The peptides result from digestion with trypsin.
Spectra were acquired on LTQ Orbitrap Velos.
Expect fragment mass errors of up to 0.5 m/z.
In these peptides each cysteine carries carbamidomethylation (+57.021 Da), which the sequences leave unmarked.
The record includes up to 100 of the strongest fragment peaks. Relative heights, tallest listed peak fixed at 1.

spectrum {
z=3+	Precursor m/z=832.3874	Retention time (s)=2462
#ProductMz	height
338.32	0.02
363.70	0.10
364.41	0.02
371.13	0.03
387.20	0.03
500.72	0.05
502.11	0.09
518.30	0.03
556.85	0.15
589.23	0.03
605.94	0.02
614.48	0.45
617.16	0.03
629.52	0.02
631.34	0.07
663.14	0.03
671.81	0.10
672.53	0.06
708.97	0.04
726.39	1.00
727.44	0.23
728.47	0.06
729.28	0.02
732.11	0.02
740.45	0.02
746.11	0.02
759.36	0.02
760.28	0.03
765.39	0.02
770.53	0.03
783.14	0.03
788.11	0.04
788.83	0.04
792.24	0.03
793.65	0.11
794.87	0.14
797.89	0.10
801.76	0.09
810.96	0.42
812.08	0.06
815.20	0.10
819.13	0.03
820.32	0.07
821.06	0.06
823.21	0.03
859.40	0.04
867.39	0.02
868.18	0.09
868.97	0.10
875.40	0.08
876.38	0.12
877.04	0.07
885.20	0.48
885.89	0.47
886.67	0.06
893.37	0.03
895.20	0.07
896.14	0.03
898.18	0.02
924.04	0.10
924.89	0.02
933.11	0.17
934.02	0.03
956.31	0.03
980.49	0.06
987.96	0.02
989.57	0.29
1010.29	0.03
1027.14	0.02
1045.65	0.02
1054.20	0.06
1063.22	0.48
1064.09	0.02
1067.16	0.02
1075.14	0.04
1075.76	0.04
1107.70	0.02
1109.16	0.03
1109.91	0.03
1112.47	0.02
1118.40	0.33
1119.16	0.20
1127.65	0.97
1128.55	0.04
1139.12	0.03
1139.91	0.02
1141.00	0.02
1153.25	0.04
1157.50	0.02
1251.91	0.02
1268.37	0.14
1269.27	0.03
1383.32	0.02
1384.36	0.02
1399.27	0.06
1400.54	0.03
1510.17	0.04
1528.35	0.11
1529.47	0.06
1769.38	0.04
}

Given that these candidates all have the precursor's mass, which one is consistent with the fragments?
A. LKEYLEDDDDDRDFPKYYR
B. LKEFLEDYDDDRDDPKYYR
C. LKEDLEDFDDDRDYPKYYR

B. Ion types: b and y; matched: 12 for A, 28 for B and 13 for C.

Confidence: 0.99
Interpreted peaks: 338.32 -> y(2); 726.39 -> y(5); 363.70 -> y(5)++; 956.31 -> y(7); 1112.47 -> y(8); 556.85 -> y(8)++; 614.48 -> y(9)++; 671.81 -> y(10)++; 810.96 -> y(12)++; 868.18 -> y(13)++; 933.11 -> y(14)++; 1063.22 -> y(16)++; 1127.65 -> y(17)++; 794.87 -> y(18)+++; 371.13 -> b(3); 518.30 -> b(4); 631.34 -> b(5); 760.28 -> b(6); 875.40 -> b(7); 1268.37 -> b(10); 770.53 -> b(12)++; 885.20 -> b(14)++; 801.76 -> y(12)-H2O++; 924.04 -> y(14)-H2O++; 1118.40 -> y(17)-H2O++; 876.38 -> b(14)-H2O++; 727.44 -> y(5) iso1; 1269.27 -> b(10) iso1